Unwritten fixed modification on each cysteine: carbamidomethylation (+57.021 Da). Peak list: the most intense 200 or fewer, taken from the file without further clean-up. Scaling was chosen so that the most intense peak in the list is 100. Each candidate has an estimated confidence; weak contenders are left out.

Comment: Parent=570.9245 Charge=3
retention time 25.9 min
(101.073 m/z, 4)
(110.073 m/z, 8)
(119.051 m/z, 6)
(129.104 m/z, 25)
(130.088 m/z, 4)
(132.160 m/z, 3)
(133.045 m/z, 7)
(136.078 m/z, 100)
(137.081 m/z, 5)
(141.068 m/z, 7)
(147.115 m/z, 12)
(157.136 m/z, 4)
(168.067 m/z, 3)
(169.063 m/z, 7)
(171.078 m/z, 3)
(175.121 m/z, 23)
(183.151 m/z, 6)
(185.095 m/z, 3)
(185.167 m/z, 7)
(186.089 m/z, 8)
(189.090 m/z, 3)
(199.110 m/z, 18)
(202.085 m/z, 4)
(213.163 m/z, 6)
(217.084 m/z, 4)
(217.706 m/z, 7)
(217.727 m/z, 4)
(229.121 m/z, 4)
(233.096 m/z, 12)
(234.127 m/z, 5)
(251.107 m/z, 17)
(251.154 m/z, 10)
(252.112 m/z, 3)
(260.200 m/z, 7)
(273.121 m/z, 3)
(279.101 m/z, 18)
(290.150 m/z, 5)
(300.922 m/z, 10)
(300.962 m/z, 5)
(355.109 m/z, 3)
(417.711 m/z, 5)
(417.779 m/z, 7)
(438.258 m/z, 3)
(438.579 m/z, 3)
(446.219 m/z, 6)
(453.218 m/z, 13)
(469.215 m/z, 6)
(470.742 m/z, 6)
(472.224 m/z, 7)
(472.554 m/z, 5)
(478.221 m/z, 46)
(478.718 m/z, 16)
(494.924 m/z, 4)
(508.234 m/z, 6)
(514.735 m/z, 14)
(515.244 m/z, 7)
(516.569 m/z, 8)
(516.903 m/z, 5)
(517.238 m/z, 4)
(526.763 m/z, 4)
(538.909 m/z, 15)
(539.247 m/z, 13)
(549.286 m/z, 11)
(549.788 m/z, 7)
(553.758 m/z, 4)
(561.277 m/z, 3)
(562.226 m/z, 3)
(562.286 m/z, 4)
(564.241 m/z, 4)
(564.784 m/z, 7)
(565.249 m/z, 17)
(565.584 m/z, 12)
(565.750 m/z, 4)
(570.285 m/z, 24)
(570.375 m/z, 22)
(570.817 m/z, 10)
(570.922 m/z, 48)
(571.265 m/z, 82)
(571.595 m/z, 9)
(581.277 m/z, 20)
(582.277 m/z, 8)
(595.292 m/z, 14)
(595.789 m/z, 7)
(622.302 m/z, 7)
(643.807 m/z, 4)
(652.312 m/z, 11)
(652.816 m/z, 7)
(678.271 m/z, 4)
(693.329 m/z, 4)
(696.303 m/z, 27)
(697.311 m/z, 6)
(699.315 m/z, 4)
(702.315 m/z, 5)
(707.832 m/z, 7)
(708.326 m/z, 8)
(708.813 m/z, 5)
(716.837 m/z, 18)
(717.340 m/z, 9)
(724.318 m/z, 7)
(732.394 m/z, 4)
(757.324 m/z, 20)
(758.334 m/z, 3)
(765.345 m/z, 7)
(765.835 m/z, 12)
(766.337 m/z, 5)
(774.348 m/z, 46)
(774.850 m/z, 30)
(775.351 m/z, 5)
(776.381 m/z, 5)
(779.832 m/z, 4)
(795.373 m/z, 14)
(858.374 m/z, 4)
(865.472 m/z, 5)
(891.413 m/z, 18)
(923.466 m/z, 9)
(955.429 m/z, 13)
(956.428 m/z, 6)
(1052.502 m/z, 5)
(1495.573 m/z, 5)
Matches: {"YDENHEKVDQYDR": "99%"}
Modified residues: none
Chemical formula: C72H103N21O28
Monoisotopic mass: 1709.7281 Da
Precursor mass error: +13.7 ppm
Matched intensity: 46%
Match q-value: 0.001
From protein: Thermonuclease family protein (RAK27_07500, A0AAW9JSK3)
Position in protein: 106-118
Neutral mass: 1709.752 Da
Termini: one end was not made by the enzyme
Residues whose order the peaks leave open: none
Peak annotations:
m/z 175.121: y1
m/z 290.150: y2
m/z 453.218: y3
m/z 581.277: y4
m/z 696.303: y5
m/z 795.373: y6
m/z 923.466: y7
m/z 1052.502: y8
m/z 526.763: y8²⁺
m/z 595.292: y9²⁺
m/z 652.312: y10²⁺
m/z 716.837: y11²⁺
m/z 774.348: y12²⁺
m/z 516.569: y12³⁺
m/z 279.101: b2
m/z 508.234: b8²⁺
m/z 273.121: y2-NH3
m/z 564.241: y4-NH3
m/z 643.807: y10-NH3²⁺
m/z 707.832: y11-H2O²⁺
m/z 708.326: y11-NH3²⁺
m/z 765.345: y12-H2O²⁺
m/z 765.835: y12-NH3²⁺
m/z 702.315: b11-H2O²⁺
m/z 251.107: a2
m/z 565.249: precursor-NH3³⁺
m/z 570.922: precursor³⁺
m/z 252.112: int. NH
m/z 101.073: imm Q
m/z 110.073: imm H
m/z 136.078: imm Y
m/z 137.081: imm Y isotope
m/z 516.903: y12³⁺ isotope
m/z 517.238: y12³⁺ 2nd isotope
m/z 565.584: precursor-NH3³⁺ isotope
m/z 582.277: y4 isotope
m/z 595.789: y9²⁺ isotope
m/z 652.816: y10²⁺ isotope
m/z 697.311: y5 isotope
m/z 717.340: y11²⁺ isotope
m/z 766.337: y12-NH3²⁺ isotope
m/z 774.850: y12²⁺ isotope
m/z 775.351: y12²⁺ 2nd isotope

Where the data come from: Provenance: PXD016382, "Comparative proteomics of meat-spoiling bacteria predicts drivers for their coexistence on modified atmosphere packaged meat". Recorded for this sample: material: bacterial cells; medium: meat simulation medium; time: exponential growth phase. Cleaved with trypsin. The instrument in this experiment was Q Exactive HF-X; ions were fragmented by HCD.